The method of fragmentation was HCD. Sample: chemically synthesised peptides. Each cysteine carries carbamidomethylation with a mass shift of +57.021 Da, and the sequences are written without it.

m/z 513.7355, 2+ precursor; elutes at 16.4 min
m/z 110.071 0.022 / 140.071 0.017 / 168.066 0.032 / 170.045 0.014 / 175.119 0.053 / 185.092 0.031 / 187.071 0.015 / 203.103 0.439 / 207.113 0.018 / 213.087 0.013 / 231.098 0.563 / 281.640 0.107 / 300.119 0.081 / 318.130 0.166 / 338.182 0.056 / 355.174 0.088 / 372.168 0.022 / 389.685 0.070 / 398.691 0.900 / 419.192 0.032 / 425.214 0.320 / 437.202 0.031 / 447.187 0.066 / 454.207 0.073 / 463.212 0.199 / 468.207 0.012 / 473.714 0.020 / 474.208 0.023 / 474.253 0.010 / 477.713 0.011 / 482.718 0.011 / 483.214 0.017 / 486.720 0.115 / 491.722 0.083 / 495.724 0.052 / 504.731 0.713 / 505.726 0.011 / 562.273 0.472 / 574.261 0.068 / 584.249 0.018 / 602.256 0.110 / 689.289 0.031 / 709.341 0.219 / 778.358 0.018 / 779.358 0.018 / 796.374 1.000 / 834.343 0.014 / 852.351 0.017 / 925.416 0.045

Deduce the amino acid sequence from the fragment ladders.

For precursor m/z 513.7355 and charge 2+: neutral mass 1025.456 Da.

Reading from the C-terminal end, the y series starts at water plus a proton (19.018):
y1 175.119: +156.101 = R
y2 338.182: +163.063 = Y
y3 425.214: +87.032 = S
y4 562.273: +137.059 = H
y5 709.341: +147.068 = F
y6 796.374: +87.033 = S
y7 925.416: +129.042 = E
Intact peptide (MH+) less the final y ion: 101.05 = T

b ladder as read from the N-terminus, with a proton (1.007) as the base:
b2 231.098: +230.091 = possibly E + T, or M + V
b3 318.130: +87.032 = S
b5 602.256: +284.126 = possibly F + H
b6 689.289: +87.033 = S
b7 852.351: +163.062 = Y
Last b ion to MH+ minus water: 156.10 = R

The matching peptide is TESFHSYR; 1025.457 Da is its calculated mass.

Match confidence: 0.99
Assignments:
110.07,H immonium
175.12,y1
203.10,a2
213.09,b2-H2O
231.10,b2
281.64,y4 2+
300.12,b3-H2O
318.13,b3
338.18,y2
355.17,y5 2+
372.17,internal SFH
389.69,y6-H2O 2+
398.69,y6 2+
425.21,y3
447.19,b4-H2O
454.21,y7-H2O 2+
463.21,y7 2+
504.73,precursor-H2O 2+
562.27,y4
574.26,a5
584.25,b5-H2O
602.26,b5
689.29,b6
709.34,y5
778.36,y6-H2O
796.37,y6
834.34,b7-H2O
852.35,b7
925.42,y7